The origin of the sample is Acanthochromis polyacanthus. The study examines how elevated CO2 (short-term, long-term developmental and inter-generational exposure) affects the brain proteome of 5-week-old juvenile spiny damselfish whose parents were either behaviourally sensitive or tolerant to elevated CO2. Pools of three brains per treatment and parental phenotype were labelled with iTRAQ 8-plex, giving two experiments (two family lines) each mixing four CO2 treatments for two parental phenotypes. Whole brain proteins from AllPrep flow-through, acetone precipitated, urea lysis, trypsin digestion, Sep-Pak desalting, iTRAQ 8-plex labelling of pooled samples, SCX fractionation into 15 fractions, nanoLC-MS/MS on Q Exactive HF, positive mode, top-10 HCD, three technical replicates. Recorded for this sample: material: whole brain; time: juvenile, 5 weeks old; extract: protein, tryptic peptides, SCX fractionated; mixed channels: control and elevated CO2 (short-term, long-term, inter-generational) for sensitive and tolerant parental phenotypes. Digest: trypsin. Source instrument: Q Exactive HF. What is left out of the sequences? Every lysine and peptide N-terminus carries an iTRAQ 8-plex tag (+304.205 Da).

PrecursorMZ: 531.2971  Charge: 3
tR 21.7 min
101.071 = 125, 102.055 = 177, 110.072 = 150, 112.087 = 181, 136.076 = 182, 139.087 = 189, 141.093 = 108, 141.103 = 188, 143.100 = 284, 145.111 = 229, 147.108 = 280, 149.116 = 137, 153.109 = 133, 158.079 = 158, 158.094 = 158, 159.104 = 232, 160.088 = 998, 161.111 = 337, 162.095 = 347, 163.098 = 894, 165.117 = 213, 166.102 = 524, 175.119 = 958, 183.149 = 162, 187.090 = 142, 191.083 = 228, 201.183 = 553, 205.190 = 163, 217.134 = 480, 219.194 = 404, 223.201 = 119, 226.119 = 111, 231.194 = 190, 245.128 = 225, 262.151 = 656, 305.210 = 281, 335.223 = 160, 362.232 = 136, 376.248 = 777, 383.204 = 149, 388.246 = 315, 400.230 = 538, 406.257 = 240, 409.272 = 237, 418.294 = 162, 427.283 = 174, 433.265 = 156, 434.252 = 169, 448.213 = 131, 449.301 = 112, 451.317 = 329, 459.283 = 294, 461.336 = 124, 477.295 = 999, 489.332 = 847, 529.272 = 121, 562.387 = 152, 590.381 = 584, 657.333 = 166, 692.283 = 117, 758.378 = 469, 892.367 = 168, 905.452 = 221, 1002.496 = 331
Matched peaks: 175.119 (y1 +R), 400.230 (y3 +PQ), 529.272 (y4 +E), 657.333 (y5 +Q), 758.378 (y6 +T), 905.452 (y7 +F), 1002.496 (y8 +P), 406.257 (b1 +T), 477.295 (b2 +A), 590.381 (b3 +I), 158.094 (y1-17), 383.204 (y3-17), 459.283 (b2-18), 449.301 (a2), 562.387 (a3), 101.071 (immonium Q), 102.055 (immonium E), 112.087 (immonium R-17), 305.210 (intact tag)
Proposed peptides:
1. TAIPFTQEPQR	confident, 99%
Chemical formula: C64[13C]7H114N19[15N]O21 | Theoretical neutral mass: 1590.8673 Da | Neutral mass: 1590.869 Da